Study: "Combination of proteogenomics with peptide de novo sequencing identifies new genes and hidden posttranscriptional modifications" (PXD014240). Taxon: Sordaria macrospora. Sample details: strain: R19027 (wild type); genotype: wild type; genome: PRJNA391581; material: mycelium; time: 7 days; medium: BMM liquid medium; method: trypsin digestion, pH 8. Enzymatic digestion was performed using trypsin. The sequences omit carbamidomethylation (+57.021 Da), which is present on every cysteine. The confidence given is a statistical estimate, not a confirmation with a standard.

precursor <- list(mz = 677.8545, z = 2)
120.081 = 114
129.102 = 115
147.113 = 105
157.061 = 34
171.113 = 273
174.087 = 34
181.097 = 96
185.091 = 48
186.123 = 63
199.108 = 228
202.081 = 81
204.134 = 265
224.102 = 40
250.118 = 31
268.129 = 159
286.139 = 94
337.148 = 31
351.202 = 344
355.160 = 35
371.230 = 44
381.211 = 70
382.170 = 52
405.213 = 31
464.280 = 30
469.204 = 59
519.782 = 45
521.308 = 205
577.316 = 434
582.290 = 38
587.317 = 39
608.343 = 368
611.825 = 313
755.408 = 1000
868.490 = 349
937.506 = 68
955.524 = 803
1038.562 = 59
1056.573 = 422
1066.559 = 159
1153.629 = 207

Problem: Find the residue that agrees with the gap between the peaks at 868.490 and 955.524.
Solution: Gap: 87.034 | Match: serine (S) | Residue mass: 87.032

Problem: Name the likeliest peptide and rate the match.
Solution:
1. GGSPTSIFSGLFGK (prob. 99%)

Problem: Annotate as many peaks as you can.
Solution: 120.081 [Imm-F], 129.102 [y1-H2O], 147.113 [y1], 171.113 [internal GL], 174.087 [a3], 181.097 [internal PT-H2O], 185.091 [internal SP], 186.123 [y2-H2O], 199.108 [internal PT], 202.081 [b3], 204.134 [y2], 268.129 [internal SPT-H2O], 286.139 [internal SPT], 351.202 [y3], 382.170 [b5-H2O], 405.213 [internal IFSG], 469.204 [b6-H2O], 519.782 [y10-H2O^2], 521.308 [y5], 577.316 [y11^2], 582.290 [b7-H2O], 608.343 [y6], 611.825 [y12-H2O^2], 755.408 [y7], 868.490 [y8], 937.506 [y9-H2O], 955.524 [y9], 1038.562 [y10-H2O], 1056.573 [y10], 1153.629 [y11]

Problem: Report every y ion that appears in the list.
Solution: y1, y2, y3, y5, y6, y7, y8, y9, y10 and y11.

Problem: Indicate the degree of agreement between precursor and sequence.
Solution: Calc. m/z 677.8537, error +1.2 ppm.